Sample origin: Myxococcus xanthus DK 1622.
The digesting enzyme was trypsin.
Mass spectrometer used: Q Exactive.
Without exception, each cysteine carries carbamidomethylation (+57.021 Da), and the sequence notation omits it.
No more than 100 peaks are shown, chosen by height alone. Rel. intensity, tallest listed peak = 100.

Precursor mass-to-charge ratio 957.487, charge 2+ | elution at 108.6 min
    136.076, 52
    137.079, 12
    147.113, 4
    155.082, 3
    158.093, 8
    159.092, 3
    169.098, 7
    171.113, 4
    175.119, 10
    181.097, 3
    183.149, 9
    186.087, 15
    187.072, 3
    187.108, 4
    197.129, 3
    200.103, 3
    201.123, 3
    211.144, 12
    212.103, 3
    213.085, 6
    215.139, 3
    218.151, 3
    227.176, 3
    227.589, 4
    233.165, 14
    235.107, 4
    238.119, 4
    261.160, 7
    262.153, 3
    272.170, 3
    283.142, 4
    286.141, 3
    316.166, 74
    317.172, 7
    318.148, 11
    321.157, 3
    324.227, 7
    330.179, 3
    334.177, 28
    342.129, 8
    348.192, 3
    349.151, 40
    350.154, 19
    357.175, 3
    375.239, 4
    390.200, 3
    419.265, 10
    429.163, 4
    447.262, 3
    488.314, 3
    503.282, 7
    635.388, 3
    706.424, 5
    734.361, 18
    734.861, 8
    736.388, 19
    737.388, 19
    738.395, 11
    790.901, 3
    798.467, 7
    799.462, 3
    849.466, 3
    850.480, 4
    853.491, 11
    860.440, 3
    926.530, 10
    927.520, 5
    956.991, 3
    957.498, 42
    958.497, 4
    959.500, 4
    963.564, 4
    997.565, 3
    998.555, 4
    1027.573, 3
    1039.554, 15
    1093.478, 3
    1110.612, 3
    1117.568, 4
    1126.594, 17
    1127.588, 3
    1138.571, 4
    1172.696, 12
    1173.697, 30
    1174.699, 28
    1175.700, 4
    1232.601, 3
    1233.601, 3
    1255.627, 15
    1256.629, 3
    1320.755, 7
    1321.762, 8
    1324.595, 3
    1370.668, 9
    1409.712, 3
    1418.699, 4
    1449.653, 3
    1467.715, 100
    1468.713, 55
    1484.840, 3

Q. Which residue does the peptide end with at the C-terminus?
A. R, that is, arginine.

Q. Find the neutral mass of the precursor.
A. 1912.959 Da, found by subtracting 1.00728 from the m/z and multiplying the difference by 2.

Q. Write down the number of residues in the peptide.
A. Peptide length = 17 residues.

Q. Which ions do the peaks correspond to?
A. 1467.72 (y13) | 316.17 (b3-H2O) | 1468.71 (y13 iso1) | 334.18 (b3) | 734.36 (y13++) | 1126.59 (y10) | 1255.63 (y11) | 1039.55 (y9) | 233.17 (internal-FL-CO) | 211.14 (internal-LP) | 853.49 (y7) | 419.27 (a4) | 175.12 (y1) | 1370.67 (y12) | 183.15 (internal-LP-CO) | 158.09 (y1-NH3) | 734.86 (y13++ iso1) | 342.13 (internal-PDE) | 261.16 (internal-FL) | 169.10 (b2-H2O) | 317.17 (b3-H2O iso1) | 213.09 (internal-PD) | 706.42 (y6) | 375.24 (y3) | 187.11 (b2) | 429.16 (internal-PDES) | 235.11 (internal-SF) | 790.90 (y14++) | 635.39 (y5) | 262.15 (y2) | 1256.63 (y11 iso1) | 447.26 (b4) | 187.07 (internal-GE) | 1127.59 (y10 iso1) | 227.18 (internal-IL) | 488.31 (y4)

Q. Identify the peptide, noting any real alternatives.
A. VSFLPDESGEFAFILSR (99%)
Probably mixed in: ISFM[+15.9949]WDSAVEEVLGDAK, charge 2, m/z 956.96; its peaks: 147.11 (y1) | 201.12 (b2) | 218.15 (y2) | 348.19 (b3) | 390.20 (y4) | 503.28 (y5) | 860.44 (y8) | 959.50 (y9) | 1117.57 (y11) | 1232.60 (y12)